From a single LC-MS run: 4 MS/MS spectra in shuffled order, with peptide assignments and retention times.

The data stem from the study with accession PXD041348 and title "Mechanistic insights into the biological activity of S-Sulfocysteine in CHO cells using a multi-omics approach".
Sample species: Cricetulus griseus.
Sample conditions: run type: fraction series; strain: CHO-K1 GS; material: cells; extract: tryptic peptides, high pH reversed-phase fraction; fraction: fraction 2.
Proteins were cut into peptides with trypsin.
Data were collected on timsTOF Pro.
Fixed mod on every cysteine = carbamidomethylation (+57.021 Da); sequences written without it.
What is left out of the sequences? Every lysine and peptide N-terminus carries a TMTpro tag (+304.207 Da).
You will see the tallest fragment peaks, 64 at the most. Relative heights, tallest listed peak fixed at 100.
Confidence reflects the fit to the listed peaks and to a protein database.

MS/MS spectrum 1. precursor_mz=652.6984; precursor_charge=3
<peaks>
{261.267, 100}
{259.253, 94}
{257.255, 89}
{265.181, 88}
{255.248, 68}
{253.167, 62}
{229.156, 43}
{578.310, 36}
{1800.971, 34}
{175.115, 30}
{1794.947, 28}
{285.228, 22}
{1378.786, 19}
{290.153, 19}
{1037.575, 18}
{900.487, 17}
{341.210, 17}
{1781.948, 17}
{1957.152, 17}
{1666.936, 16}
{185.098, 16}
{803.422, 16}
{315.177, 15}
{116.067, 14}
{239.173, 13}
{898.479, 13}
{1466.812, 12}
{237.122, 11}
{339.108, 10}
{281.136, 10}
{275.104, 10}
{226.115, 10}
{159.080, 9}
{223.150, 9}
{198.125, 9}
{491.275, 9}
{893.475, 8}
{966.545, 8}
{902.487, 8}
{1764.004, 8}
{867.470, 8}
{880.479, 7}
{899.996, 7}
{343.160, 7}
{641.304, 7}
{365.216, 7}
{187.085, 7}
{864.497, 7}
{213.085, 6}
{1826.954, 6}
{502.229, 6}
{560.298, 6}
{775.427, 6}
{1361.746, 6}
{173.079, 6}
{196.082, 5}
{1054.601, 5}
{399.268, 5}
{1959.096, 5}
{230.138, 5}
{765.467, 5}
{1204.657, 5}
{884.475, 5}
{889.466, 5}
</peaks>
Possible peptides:
- GESPQVAVIIRPDDR [99%]
Explained peaks: 502.229 -> y4+; 1054.601 -> y9+; 1378.786 -> y12+; 491.275 -> b2+; 578.310 -> b3+; 803.422 -> b5+; 902.487 -> b6+; 1666.936 -> b13+; 1781.948 -> b14+; 641.304 -> y5-NH3+; 867.470 -> y7-NH3+; 966.545 -> y8-NH3+; 1037.575 -> y9-NH3+; 1361.746 -> y12-NH3+; 560.298 -> b3-H2O+; 884.475 -> b6-H2O+; 775.427 -> a5+
Recorded at 87.8 min

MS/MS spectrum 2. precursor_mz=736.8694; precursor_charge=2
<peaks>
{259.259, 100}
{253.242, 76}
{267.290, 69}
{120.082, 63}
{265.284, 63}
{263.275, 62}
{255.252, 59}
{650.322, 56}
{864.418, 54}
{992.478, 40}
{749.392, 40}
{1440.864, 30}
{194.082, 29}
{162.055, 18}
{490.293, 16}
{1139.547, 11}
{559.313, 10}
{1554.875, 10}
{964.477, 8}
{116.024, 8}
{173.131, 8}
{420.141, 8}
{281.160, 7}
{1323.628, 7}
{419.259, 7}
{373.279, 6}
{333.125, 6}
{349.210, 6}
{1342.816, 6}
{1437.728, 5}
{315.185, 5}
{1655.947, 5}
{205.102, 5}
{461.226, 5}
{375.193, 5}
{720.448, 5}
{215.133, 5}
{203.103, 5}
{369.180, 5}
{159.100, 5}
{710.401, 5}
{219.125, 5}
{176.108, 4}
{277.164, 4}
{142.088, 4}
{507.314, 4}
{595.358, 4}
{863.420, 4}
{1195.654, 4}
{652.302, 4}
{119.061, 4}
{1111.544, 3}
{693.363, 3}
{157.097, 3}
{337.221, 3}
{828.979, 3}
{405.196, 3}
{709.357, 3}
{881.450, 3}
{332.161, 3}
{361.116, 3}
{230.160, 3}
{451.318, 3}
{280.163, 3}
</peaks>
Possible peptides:
- NACVDQFTTL [99%]
Explained peaks: 419.259 -> b1+; 490.293 -> b2+; 650.322 -> b3+; 749.392 -> b4+; 864.418 -> b5+; 992.478 -> b6+; 1139.547 -> b7+; 1323.628 -> b9-H2O+; 964.477 -> a6+; 1111.544 -> a7+; 120.082 -> F immonium
Recorded at 118.6 min

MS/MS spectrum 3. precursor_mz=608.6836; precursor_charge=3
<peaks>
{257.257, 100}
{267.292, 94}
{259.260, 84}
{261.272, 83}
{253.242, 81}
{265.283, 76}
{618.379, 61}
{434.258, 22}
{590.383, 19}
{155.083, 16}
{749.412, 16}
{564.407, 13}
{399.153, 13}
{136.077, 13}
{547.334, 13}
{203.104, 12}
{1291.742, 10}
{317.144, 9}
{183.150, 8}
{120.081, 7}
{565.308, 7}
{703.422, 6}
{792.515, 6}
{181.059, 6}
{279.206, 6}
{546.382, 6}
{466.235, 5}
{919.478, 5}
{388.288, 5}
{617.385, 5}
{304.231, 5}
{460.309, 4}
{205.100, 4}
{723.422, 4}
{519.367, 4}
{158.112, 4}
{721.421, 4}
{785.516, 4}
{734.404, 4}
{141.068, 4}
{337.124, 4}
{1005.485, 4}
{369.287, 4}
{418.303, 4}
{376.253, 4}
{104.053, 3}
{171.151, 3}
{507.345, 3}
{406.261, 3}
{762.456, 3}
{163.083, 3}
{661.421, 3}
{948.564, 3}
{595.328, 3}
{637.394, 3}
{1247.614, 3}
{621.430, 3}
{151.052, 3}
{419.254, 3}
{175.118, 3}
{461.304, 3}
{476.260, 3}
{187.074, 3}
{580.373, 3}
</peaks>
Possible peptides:
- ELAMPGEDLKL [99%]
Explained peaks: 564.407 -> y2+; 792.515 -> y4+; 434.258 -> b1+; 547.334 -> b2+; 618.379 -> b3+; 749.412 -> b4+; 595.328 -> y8-NH3++; 406.261 -> a1+; 590.383 -> a3+; 721.421 -> a4+; 104.053 -> M immonium
Recorded at 135.9 min

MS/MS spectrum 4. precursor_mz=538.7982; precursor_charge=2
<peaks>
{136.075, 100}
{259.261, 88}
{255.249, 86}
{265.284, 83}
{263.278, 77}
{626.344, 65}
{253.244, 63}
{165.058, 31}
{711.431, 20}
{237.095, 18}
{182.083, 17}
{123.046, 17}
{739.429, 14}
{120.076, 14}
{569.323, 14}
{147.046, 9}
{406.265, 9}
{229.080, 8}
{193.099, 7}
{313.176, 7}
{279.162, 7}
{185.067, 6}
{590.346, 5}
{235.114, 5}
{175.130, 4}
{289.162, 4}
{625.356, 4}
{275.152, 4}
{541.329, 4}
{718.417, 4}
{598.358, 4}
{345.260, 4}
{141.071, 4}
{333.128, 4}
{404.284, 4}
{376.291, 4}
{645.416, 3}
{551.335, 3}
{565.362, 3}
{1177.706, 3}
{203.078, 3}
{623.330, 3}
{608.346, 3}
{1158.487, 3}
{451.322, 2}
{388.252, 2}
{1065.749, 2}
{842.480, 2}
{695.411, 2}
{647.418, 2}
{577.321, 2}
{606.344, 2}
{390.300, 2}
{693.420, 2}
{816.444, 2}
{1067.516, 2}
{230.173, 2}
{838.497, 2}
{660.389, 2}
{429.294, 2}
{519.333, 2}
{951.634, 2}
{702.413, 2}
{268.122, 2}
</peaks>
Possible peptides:
- TYGLVGY [98%]
Explained peaks: 182.083 -> y1+; 406.265 -> b1+; 569.323 -> b2+; 626.344 -> b3+; 739.429 -> b4+; 838.497 -> b5+; 541.329 -> a2+; 598.358 -> a3+; 711.431 -> a4+; 136.075 -> Y immonium
Recorded at 111.4 min